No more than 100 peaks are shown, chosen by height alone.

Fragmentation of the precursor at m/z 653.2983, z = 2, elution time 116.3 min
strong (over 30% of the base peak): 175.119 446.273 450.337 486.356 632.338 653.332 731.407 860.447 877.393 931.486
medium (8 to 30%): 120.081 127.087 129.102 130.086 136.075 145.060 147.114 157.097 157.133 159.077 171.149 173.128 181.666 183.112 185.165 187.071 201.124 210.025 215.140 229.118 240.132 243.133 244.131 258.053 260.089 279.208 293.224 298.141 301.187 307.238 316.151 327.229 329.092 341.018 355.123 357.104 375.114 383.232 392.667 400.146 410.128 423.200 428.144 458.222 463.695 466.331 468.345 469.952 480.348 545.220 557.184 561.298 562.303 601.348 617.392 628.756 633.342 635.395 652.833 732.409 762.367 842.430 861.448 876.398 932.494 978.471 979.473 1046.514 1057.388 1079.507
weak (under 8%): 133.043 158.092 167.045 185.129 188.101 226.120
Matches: {"SGDDAEVADGLTR": 0.99}
Modifications: none
Molecular formula: C51H84N16O24
Monoisotopic mass: 1304.5844 Da
Error: -1.8 ppm
Share of listed intensity explained: 37%
Bond coverage: 9 of 12
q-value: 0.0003
Precursor neutral mass: 1304.582 Da
Order not fixed by the main ion series: S1-G2, G10-T12
Peak annotations: 175.12 y1 +R, 446.27 y4 +GLT, 561.30 y5 +D, 632.34 y6 +A, 731.41 y7 +V, 860.45 y8 +E, 931.49 y9 +A, 1046.51 y10 +D, 145.06 b2 +SG, 260.09 b3 +D, 375.11 b4 +D, 158.09 y1-NH3, 357.10 b4-H2O, 428.14 b5-H2O, 557.18 b6-H2O, 562.30 y5 13C, 633.34 y6 13C, 732.41 y7 13C, 861.45 y8 13C, 932.49 y9 13C

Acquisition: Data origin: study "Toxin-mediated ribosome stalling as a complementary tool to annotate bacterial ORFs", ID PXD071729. The sample analysed here came from Mycobacterium tuberculosis H37Rv. The digest was prepared with trypsin. Data were collected on Orbitrap Eclipse.